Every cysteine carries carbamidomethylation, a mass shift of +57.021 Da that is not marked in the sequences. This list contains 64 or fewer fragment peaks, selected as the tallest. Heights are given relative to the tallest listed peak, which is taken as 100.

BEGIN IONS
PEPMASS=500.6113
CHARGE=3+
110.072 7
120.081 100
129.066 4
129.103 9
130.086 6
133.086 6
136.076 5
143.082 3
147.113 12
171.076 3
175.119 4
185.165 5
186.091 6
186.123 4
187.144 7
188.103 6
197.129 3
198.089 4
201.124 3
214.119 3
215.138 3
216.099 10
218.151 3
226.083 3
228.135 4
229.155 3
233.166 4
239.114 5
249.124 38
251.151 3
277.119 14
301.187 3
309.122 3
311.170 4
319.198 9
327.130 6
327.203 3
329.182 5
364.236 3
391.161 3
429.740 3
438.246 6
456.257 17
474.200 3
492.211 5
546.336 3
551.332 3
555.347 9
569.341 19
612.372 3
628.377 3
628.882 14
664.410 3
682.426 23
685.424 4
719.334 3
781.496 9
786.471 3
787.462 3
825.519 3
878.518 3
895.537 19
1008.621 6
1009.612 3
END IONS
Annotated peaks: y1+ (147.113), y2+ (218.151), y3+ (319.198), y4+ (456.257), y5+ (569.341), y6+ (682.426), y7+ (781.496), y8+ (895.537), y9+ (1008.621), b2+ (277.119), b3+ (391.161), b4+ (492.211), b6+ (719.334), y1-H2O+ (129.103), y1-NH3+ (130.086), y2-NH3+ (201.124), y3-H2O+ (301.187), y4-H2O+ (438.246), y5-H2O+ (551.332), y6-H2O+ (664.410), y8-NH3+ (878.518), y10-H2O++ (546.336), b4-H2O+ (474.200), a2+ (249.124), int. NV-CO (186.123), int. TL-CO (187.144), int. NT-CO (188.103), int. TL-H2O (197.129), int. NT-H2O (198.089), int. NV (214.119), int. TL (215.138), int. NT (216.099), int. LN (228.135), int. HT (239.114), int. LH (251.151), int. NTL-H2O (311.170), int. LNV (327.203), int. NTL (329.182), int. LLH (364.236), H immonium (110.072), F immonium (120.081)
Sequences that fit:
- FENTLNVLLHTAK: 99%
Modifications: none
Elemental formula: C68H110N18O20
Error: -1.5 ppm
Matched intensity: 79%
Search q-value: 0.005
Neutral mass: 1498.812 Da
Termini: one end was not made by the enzyme

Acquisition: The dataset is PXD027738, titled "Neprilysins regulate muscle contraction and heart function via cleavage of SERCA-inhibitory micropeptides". Species sampled: Drosophila melanogaster. Conditions of this sample: material: third instar larvae; genotype: mef2-Gal4 > UAS-Nep4A::roGFP (muscle overexpression of GFP-tagged Nep4); treatment: bait: Nep4A::roGFP; extract: anti-GFP pull-down, on-bead tryptic digest. Cleaved with trypsin. The data come from Q Exactive.